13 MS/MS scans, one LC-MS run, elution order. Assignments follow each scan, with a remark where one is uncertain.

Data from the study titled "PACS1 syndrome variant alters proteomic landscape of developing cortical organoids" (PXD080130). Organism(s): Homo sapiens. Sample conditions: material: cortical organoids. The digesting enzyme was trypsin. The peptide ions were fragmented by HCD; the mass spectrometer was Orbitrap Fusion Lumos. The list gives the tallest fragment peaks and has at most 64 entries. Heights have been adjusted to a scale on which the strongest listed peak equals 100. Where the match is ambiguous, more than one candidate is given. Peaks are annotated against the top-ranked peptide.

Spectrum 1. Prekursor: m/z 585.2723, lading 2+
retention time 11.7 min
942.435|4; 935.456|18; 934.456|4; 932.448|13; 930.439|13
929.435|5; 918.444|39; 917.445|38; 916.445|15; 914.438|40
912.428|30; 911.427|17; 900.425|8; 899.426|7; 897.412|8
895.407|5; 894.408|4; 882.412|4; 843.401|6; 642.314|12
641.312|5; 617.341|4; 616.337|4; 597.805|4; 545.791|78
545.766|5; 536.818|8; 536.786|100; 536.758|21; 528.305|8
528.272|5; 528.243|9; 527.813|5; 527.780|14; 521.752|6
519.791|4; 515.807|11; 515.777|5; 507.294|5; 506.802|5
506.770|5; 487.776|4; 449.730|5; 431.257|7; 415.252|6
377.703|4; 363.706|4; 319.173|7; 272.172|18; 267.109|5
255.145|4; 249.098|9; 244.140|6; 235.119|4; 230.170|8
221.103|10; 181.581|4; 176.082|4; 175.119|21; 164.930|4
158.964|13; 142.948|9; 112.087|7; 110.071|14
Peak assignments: {"175.119": "y1 +R", "319.173": "y3 +GS", "641.312": "y7", "244.140": "y2-H2O", "431.257": "b2-H3PO4", "616.337": "b5-H3PO4", "110.071": "imm H", "112.087": "imm R-NH3"}
Peptide: [TMTpro]-GS[Phospho]AGGHGSR
P(correct): 90%
Error: -0.9 ppm | Share of listed intensity explained: 9% | Bond coverage: 3 of 8 | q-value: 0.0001 | Order not shown by the fragments: G1-S2, A3-H6, G7-S8

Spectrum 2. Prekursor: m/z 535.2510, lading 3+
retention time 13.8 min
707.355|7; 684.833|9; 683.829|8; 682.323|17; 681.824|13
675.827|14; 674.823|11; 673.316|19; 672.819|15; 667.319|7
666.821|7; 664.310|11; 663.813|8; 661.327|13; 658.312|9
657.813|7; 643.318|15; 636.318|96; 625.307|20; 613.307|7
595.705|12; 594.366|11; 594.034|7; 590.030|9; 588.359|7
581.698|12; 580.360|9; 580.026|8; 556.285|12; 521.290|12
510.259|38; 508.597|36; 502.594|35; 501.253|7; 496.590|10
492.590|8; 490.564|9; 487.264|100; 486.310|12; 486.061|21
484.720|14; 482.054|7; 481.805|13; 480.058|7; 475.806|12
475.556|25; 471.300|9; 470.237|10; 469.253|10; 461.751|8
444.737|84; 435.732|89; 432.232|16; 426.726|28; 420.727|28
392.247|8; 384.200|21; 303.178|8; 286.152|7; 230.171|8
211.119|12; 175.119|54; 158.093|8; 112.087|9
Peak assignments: {"175.119": "y1 +R", "303.178": "y2 +Q", "487.264": "y4 +PS", "484.720": "y8++", "392.247": "b1 +[TMTpro]-S", "521.290": "b2 +E", "636.318": "b3 +D", "707.355": "b4 +A", "432.232": "b5++ +R", "158.093": "y1-NH3", "286.152": "y2-NH3", "469.253": "y4-H2O", "470.237": "y4-NH3", "556.285": "y5-H3PO4", "643.318": "y6-H3PO4", "435.732": "y8-H3PO4++", "510.259": "b7-H3PO4++", "502.594": "precursor-H3PO4+++", "112.087": "imm R-NH3"}
Peptide: [TMTpro]-SEDARSS[Phospho]PSQR
P(correct): 95%
Error: -0.7 ppm | Share of listed intensity explained: 46% | Bond coverage: 8 of 10 | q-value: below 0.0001 | Order not shown by the fragments: S6-S7, P8-S9

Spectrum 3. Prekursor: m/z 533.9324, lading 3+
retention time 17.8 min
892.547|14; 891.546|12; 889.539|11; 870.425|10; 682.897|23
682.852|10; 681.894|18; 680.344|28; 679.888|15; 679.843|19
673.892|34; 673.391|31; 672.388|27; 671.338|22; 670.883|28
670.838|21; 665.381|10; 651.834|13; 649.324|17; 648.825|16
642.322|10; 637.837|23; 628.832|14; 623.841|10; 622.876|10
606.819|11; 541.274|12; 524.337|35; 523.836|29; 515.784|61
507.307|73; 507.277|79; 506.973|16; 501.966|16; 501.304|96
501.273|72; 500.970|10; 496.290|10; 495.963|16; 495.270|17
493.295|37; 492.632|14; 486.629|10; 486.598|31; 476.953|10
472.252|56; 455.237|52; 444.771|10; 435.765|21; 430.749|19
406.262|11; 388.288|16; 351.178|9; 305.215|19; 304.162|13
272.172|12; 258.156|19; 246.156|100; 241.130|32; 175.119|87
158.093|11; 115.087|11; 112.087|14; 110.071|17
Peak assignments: {"175.119": "y1 +R", "246.156": "y2 +A", "472.252": "y4 +PE", "406.262": "b1 +[TMTpro]-T", "493.295": "b2 +S", "430.749": "b6++", "158.093": "y1-NH3", "541.274": "y5-H3PO4", "642.322": "y6-H3PO4", "515.784": "b8-H3PO4++", "628.832": "b10-H3PO4++", "501.273": "precursor-H3PO4+++", "112.087": "imm R-NH3", "305.215": "cleaved tag"}
Peptide: [TMTpro]-TSPGGRTS[Phospho]PEAR
P(correct): 95%
Error: +1.0 ppm | Share of listed intensity explained: 32% | Bond coverage: 6 of 11 | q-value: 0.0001 | Order not shown by the fragments: P3-R6, T7-S8, P9-E10

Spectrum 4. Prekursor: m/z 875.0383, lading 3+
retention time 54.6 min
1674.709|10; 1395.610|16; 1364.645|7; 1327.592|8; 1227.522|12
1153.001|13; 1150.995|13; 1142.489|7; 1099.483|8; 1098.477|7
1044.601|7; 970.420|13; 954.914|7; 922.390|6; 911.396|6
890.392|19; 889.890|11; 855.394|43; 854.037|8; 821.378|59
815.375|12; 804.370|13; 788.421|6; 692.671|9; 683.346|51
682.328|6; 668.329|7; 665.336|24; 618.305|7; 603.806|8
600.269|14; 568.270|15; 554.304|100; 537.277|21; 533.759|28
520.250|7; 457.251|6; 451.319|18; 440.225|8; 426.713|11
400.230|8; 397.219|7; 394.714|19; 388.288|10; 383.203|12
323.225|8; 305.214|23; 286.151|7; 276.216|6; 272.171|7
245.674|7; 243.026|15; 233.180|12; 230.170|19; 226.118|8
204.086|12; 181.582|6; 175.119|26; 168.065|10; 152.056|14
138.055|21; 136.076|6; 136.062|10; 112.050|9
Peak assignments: {"175.119": "y1 +R", "400.230": "y3 +PQ", "457.251": "y4 +G", "554.304": "y5 +P", "683.346": "y6 +E", "855.394": "y8 +GD", "970.420": "y9 +D", "1098.477": "y10 +Q", "1227.522": "y11 +E", "426.713": "b4++", "286.151": "y2-NH3", "383.203": "y3-NH3", "440.225": "y4-NH3", "537.277": "y5-NH3", "665.336": "y6-H2O", "1395.610": "y13-H3PO4", "788.421": "b4-CH4SO", "600.269": "b7-H3PO4++", "226.118": "int(PQ)", "136.076": "imm Y", "305.214": "cleaved tag", "1099.483": "y10 M+1"}
Peptide: [TMTpro]-M[Oxidation]REDYDS[Phospho]VEQDGDEPGPQR
P(correct): 99%
Error: +2.5 ppm | Share of listed intensity explained: 46% | Bond coverage: 10 of 18 | Order not shown by the fragments: M1-D4, Y5-V8, G12-D13, P17-Q18

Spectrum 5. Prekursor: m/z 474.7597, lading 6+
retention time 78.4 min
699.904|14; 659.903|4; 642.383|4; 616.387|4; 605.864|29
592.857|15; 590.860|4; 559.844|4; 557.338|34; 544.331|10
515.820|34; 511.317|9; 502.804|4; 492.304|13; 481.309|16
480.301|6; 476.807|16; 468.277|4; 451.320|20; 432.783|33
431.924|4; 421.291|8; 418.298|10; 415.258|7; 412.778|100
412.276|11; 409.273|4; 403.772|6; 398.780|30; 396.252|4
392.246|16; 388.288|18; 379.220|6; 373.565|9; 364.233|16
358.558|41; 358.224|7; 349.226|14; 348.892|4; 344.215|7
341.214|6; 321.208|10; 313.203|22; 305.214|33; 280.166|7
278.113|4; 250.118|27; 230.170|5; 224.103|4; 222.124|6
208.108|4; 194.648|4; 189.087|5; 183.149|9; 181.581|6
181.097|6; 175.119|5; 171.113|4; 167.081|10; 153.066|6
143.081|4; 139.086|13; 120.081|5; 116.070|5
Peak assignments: {"451.320": "y1 +K[TMTpro]", "432.783": "y5++", "481.309": "y6++ +P", "321.208": "y6+++", "392.246": "b1 +[TMTpro]-S", "412.778": "b2++ +K[TMTpro]", "476.807": "b3++ +Q", "515.820": "y7-H3PO4++", "403.772": "b2-H2O++", "511.317": "b4-H3PO4++", "559.844": "b5-H3PO4++", "616.387": "b6-H3PO4++", "659.903": "b7-H3PO4++", "305.214": "cleaved tag"}
Peptide: [TMTpro]-SK[TMTpro]QS[Phospho]PISTPTS[Phospho]PGSLRK[TMTpro]
P(correct): 85%
Close rivals: [TMTpro]-SK[TMTpro]QS[Phospho]PIST[Phospho]PTSPGSLRK[TMTpro] [5%]
Same sequence; the site is what is uncertain.
Error: -1.1 ppm | Share of listed intensity explained: 38% | Bond coverage: 6 of 16 | Order not shown by the fragments: S4-S11, G13-R16

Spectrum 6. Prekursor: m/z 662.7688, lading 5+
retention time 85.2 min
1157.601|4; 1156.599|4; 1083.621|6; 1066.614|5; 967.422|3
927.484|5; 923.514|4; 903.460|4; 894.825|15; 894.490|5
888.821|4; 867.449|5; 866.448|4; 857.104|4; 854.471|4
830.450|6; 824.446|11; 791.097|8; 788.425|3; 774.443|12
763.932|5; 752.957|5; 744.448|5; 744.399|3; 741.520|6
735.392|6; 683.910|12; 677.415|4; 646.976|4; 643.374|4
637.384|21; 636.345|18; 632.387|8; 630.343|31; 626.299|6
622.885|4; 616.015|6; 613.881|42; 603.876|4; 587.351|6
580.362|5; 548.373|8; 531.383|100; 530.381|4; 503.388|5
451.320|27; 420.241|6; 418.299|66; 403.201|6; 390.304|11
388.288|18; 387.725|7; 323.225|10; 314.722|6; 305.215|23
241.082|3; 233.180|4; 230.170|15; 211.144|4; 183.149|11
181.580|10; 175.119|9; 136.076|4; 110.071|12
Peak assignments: {"451.320": "y1 +K[TMTpro]", "580.362": "y2 +E", "637.384": "y3 +G", "774.443": "y4 +H", "387.725": "y4++", "603.876": "y5++ +K[TMTpro]", "632.387": "y6++ +G", "752.957": "y8++ +QL", "923.514": "y11++ +PED", "616.015": "y11+++", "857.104": "y18+++", "418.299": "b1 +[TMTpro]-L", "531.383": "b2 +I", "741.520": "b4 +PI", "903.460": "b14++", "744.448": "y8-NH3++", "683.910": "b11-H3PO4++", "854.471": "b14-H3PO4++", "390.304": "a1", "503.388": "a2", "183.149": "int(IP-CO)", "211.144": "int(IP)", "110.071": "imm H", "305.215": "cleaved tag"}
Peptide: [TMTpro]-LIPITGGNARS[Phospho]PEDQLGK[TMTpro]HGEK[TMTpro]
P(correct): 85%
Close rivals: [TMTpro]-LIPIT[Phospho]GGNARSPEDQLGK[TMTpro]HGEK[TMTpro] [15%]
Same sequence; the site is what is uncertain.
Error: +0.4 ppm | Share of listed intensity explained: 53% | Bond coverage: 11 of 21 | Order not shown by the fragments: P3-I4, T5-S11, P12-D14, Q15-L16

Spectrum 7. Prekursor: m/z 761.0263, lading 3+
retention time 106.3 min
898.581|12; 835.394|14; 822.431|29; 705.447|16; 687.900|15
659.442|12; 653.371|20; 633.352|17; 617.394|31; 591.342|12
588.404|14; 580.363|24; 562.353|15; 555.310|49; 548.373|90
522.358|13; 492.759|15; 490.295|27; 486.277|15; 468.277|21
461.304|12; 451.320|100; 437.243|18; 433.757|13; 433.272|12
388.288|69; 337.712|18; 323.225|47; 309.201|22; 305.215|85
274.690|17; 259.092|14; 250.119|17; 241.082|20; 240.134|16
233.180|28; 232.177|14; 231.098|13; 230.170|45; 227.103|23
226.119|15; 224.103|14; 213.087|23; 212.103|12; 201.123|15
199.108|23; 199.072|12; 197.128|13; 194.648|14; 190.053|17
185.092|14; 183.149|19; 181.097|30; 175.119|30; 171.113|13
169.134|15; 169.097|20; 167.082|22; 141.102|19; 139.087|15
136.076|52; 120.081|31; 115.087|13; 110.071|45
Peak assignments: {"451.320": "y1 +K[TMTpro]", "548.373": "y2 +P", "274.690": "y2++", "468.277": "b1 +[TMTpro]-Y", "555.310": "b2 +S", "617.394": "y3-H3PO4", "309.201": "y3-H3PO4++", "822.431": "b5-H3PO4", "136.076": "imm Y", "305.215": "cleaved tag"}
Peptide: [TMTpro]-YSPTS[Phospho]PTYSPTS[Phospho]PK[TMTpro]
P(correct): 50%
Close rivals: [TMTpro]-YSPTSPTYS[Phospho]PTS[Phospho]PK[TMTpro] [15%]; [TMTpro]-YSPTSPTYSPT[Phospho]S[Phospho]PK[TMTpro] [5%]; [TMTpro]-YSPT[Phospho]SPTYSPTS[Phospho]PK[TMTpro] [5%]
Same sequence; the site is what is uncertain.

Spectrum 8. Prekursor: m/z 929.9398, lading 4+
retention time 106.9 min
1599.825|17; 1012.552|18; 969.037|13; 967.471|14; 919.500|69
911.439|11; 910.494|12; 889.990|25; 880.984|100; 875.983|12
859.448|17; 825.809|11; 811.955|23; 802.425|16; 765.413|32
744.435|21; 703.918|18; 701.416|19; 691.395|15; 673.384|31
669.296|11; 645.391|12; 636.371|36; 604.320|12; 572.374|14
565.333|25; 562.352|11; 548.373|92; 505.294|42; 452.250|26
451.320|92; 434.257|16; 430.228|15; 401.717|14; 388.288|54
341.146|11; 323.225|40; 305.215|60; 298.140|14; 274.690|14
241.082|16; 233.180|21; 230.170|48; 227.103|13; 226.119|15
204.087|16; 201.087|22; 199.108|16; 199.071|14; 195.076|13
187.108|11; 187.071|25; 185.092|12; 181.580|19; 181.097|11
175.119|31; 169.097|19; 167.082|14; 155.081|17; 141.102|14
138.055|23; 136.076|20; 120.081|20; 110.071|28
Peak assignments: {"175.119": "y1 +R", "744.435": "y6", "703.918": "y9++ +K[TMTpro]TE", "811.955": "y11++ +TD", "875.983": "y12++ +Q", "919.500": "y13++ +S", "969.037": "y14++ +V", "1012.552": "y15++ +S", "452.250": "b1 +[TMTpro]-M[Oxidation]", "565.333": "b2 +L", "636.371": "b3 +A", "765.413": "b4 +E", "967.471": "b6 +SD", "910.494": "y13-H2O++", "572.374": "b3-CH4SO", "701.416": "b4-CH4SO", "305.215": "cleaved tag"}
Peptide: [TMTpro]-M[Oxidation]LAESDES[Phospho]GDEESVSQTDK[TMTpro]TELQNTLR
P(correct): 85%
Close rivals: [TMTpro]-M[Oxidation]LAES[Phospho]DESGDEESVSQTDK[TMTpro]TELQNTLR [10%]
Same sequence; the site is what is uncertain.
Error: +0.9 ppm | Share of listed intensity explained: 28% | Bond coverage: 13 of 26 | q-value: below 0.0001 | Order not shown by the fragments: S5-D6, E7-E12, T17-D18, K19-E21, L22-L26

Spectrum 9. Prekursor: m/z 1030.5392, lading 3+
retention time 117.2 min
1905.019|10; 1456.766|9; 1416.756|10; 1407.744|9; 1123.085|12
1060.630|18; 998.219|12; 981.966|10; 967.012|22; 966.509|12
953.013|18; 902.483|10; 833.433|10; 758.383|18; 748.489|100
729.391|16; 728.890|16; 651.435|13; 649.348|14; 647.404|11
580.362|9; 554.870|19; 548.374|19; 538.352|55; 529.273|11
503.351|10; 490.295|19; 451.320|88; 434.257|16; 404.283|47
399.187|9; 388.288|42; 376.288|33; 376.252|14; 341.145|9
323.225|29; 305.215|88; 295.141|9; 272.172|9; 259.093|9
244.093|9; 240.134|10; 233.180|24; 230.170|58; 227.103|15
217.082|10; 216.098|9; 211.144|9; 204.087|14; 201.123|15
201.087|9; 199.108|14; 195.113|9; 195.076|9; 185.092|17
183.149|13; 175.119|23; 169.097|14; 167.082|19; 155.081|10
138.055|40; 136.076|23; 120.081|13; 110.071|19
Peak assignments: {"451.320": "y1 +K[TMTpro]", "538.352": "y2 +S", "651.435": "y3 +L", "748.489": "y4 +P", "1060.630": "y7 +PSQ", "404.283": "b1 +[TMTpro]-V", "503.351": "b2 +V", "902.483": "b7-H3PO4", "1456.766": "b12-H3PO4", "728.890": "b12-H3PO4++", "966.509": "b16-H3PO4++", "376.288": "a1", "244.093": "int(EGG)", "399.187": "int(PSVD)", "120.081": "imm F", "305.215": "cleaved tag", "729.391": "b12-H3PO4++ M+1", "967.012": "b16-H3PO4++ M+1"}
Peptide: [TMTpro]-VVS[Phospho]SEGGRPSVDLSFQPSQPLSK[TMTpro]
P(correct): 45%
Close rivals: [TMTpro]-VVSS[Phospho]EGGRPSVDLSFQPSQPLSK[TMTpro] [40%]; [TMTpro]-VVSSEGGRPS[Phospho]VDLSFQPSQPLSK[TMTpro] [5%]
Same sequence; the site is what is uncertain.

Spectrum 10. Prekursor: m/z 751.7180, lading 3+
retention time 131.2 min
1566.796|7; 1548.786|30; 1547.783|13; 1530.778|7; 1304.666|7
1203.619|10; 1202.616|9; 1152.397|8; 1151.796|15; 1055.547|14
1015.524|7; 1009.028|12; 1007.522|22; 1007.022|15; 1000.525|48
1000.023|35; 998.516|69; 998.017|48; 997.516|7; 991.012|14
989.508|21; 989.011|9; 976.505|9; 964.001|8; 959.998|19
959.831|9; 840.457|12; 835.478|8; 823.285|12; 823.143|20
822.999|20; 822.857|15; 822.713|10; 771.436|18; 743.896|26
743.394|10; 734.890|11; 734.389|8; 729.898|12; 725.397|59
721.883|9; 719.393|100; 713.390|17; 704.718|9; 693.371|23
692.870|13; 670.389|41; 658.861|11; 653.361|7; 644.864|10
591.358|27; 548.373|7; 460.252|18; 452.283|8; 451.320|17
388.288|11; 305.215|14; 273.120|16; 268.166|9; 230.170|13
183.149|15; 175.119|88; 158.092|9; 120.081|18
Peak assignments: {"175.119": "y1 +R", "460.252": "y4 +GLD", "670.389": "y6 +PI", "771.436": "y7 +T", "452.283": "b1 +[TMTpro]-F", "158.092": "y1-NH3", "273.120": "y2-NH3", "653.361": "y6-NH3", "840.457": "y8-H3PO4", "1055.547": "y10-H3PO4", "1202.616": "y11-H3PO4", "1547.783": "y14-H3PO4", "591.358": "b2-NH3", "835.478": "b4-NH3", "692.870": "b9-H3PO4++", "743.394": "b10-H3PO4++", "268.166": "int(PIG)", "120.081": "imm F", "305.215": "cleaved tag", "1203.619": "y11-H3PO4 M+1"}
Peptide: [TMTpro]-FRPFTFSQS[Phospho]TPIGLDR
P(correct): 95%
Close rivals: [TMTpro]-FRPFTFS[Phospho]QSTPIGLDR [5%]
Same sequence; the site is what is uncertain.
Error: +0.3 ppm | Share of listed intensity explained: 29% | Bond coverage: 5 of 15 | Order not shown by the fragments: R2-S9, P11-I12, G13-D15

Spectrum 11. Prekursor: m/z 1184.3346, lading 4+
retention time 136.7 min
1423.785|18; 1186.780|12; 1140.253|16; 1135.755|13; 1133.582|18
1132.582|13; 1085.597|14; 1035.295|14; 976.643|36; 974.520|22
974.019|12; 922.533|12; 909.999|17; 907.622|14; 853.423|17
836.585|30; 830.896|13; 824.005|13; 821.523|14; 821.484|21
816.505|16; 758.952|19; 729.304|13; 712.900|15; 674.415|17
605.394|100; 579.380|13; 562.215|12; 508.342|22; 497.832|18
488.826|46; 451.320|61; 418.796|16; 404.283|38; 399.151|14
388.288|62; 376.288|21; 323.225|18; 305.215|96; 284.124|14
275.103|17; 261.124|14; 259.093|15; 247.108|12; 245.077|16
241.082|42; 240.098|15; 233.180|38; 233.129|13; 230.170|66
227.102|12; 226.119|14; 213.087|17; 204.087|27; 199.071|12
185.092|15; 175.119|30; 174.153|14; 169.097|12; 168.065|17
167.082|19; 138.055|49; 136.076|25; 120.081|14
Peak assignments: {"451.320": "y1 +K[TMTpro]", "508.342": "y2 +G", "605.394": "y3 +P", "404.283": "b1 +[TMTpro]-V", "836.585": "b2 +K[TMTpro]", "418.796": "b2++", "907.622": "b3 +A", "674.415": "y4-H3PO4", "821.484": "y5-H3PO4", "922.533": "y6-H3PO4", "1085.597": "y7-H3PO4", "976.643": "b4-H3PO4", "488.826": "b4-H3PO4++", "1186.780": "b6-H3PO4", "758.952": "b9-H3PO4++", "974.019": "b13-H3PO4++", "376.288": "a1", "120.081": "imm F", "136.076": "imm Y", "305.215": "cleaved tag", "974.520": "b13-H3PO4++ M+1"}
Peptide: [TMTpro]-VK[TMTpro]AS[Phospho]PITNDGEDEFVPSDGLDK[TMTpro]DEYTFS[Phospho]PGK[TMTpro]
P(correct): 90%
Error: -1.9 ppm | Share of listed intensity explained: 43% | Bond coverage: 6 of 30 | Order not shown by the fragments: S4-S28

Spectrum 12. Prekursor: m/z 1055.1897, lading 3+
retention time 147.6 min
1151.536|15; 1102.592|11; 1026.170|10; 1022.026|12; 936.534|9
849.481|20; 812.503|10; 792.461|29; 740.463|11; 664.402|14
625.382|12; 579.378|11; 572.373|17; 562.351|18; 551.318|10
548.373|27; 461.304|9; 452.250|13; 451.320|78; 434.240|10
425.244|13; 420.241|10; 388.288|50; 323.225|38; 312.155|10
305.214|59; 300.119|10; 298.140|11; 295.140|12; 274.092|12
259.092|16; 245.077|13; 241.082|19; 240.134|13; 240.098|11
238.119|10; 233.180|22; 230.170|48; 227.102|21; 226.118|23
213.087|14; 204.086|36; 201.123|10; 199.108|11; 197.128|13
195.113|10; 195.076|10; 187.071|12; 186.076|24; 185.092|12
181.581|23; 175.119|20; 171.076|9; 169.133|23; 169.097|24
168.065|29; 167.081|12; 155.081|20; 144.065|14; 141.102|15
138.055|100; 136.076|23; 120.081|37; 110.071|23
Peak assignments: {"451.320": "y1 +K[TMTpro]", "579.378": "y2 +Q", "936.534": "y5 +LED", "452.250": "b1 +[TMTpro]-M[Oxidation]", "551.318": "b2 +V", "664.402": "b3 +I", "792.461": "b4 +Q", "849.481": "b5 +G", "562.351": "y2-NH3", "1102.592": "b8-H3PO4", "305.214": "cleaved tag"}
Peptide: [TMTpro]-M[Oxidation]VIQGPSS[Phospho]PQGEAMVTDVLEDQK[TMTpro]
P(correct): 60%
Close rivals: [TMTpro]-M[Oxidation]VIQGPS[Phospho]SPQGEAMVTDVLEDQK[TMTpro] [20%]; [TMTpro]-M[Oxidation]VIQGPSSPQGEAMVT[Phospho]DVLEDQK[TMTpro] [5%]
Same sequence; the site is what is uncertain.

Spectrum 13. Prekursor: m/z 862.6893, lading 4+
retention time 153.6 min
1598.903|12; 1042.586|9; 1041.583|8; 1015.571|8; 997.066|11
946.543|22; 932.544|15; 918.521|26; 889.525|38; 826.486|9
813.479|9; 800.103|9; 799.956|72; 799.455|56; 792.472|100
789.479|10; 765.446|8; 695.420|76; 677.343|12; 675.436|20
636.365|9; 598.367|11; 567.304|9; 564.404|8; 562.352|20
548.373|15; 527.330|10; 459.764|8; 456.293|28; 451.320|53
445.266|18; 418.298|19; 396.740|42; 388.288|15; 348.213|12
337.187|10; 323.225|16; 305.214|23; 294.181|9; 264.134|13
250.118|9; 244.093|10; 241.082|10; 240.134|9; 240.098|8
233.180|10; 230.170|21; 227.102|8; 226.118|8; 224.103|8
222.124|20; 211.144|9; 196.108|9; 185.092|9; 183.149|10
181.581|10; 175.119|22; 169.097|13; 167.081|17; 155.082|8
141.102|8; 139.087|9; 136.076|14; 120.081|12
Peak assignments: {"175.119": "y1 +R", "456.293": "y4 +PLA", "527.330": "y5 +A", "598.367": "y6 +A", "695.420": "y7 +P", "348.213": "y7++", "792.472": "y8 +P", "396.740": "y8++", "889.525": "y9 +P", "445.266": "y9++", "418.298": "b1 +[TMTpro]-L", "562.352": "b3 +SG", "675.436": "b4 +I", "789.479": "b5 +N", "918.521": "b6 +E", "799.455": "b12-H3PO4++", "141.102": "int(PA-CO)", "169.097": "int(PA)", "183.149": "int(IP-CO)", "211.144": "int(IP)", "240.134": "int(PAA)", "244.093": "int(NE)", "294.181": "int(PPV)", "337.187": "int(PPAA)", "120.081": "imm F", "305.214": "cleaved tag", "799.956": "b12-H3PO4++ M+1"}
Peptide: [TMTpro]-LSGINEIPRPFS[Phospho]PPVTSNTS[Phospho]PPPAAPLAR
P(correct): 60%
Close rivals: [TMTpro]-LSGINEIPRPFS[Phospho]PPVTS[Phospho]NTSPPPAAPLAR [10%]; [TMTpro]-LSGINEIPRPFS[Phospho]PPVT[Phospho]SNTSPPPAAPLAR [10%]; [TMTpro]-LSGINEIPRPFS[Phospho]PPVTSNT[Phospho]SPPPAAPLAR [5%]
Same sequence; the site is what is uncertain.